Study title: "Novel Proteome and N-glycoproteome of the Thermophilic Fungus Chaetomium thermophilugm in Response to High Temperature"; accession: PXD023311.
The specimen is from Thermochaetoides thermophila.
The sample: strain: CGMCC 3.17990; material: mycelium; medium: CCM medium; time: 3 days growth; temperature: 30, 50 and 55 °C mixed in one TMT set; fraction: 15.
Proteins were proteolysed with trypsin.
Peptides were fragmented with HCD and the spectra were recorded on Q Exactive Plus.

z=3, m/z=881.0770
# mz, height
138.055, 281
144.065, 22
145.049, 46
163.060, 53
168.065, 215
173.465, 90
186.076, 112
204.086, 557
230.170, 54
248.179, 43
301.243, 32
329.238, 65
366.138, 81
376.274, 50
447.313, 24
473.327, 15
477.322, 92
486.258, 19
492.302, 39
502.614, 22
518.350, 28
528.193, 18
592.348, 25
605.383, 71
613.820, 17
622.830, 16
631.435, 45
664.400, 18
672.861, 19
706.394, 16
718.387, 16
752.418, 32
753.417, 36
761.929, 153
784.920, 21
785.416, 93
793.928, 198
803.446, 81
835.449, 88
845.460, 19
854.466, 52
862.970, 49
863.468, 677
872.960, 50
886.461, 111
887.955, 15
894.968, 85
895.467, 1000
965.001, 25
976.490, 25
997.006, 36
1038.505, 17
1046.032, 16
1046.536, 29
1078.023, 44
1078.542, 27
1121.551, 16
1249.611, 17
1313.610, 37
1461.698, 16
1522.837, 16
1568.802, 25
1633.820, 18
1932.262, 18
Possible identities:
  (tmt)-VYLM(ox)EN(HexNAc2Hex4)DTK(tmt), 90%
Calculated mass: 2640.2128 Da; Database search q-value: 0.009; Taxon: Chaetomium thermophilum
Peak annotations: 895.467 (Y1(2+)) | 204.086 (oxonium HexNAc) | 138.055 (oxonium HexNAc fragment) | 168.065 (oxonium HexNAc-2H2O) | 793.928 (Y0(2+)) | 186.076 (oxonium HexNAc-H2O) | 477.322 (y2) | 366.138 (oxonium HexHexNAc) | 605.383 (b3) | 329.238 (b1) | 230.170 (cleaved tag) | 376.274 (y1) | 1078.023 (Y3(2+)) | 492.302 (b2) | 997.006 (Y2(2+)) | 752.418 (b4) | 301.243 (a1) | 1046.536 (b7-CH4SO) | 592.348 (y3) | 144.065 (oxonium HexNAc fragment) | 528.193 (oxonium Hex2HexNAc) | 706.394 (y4)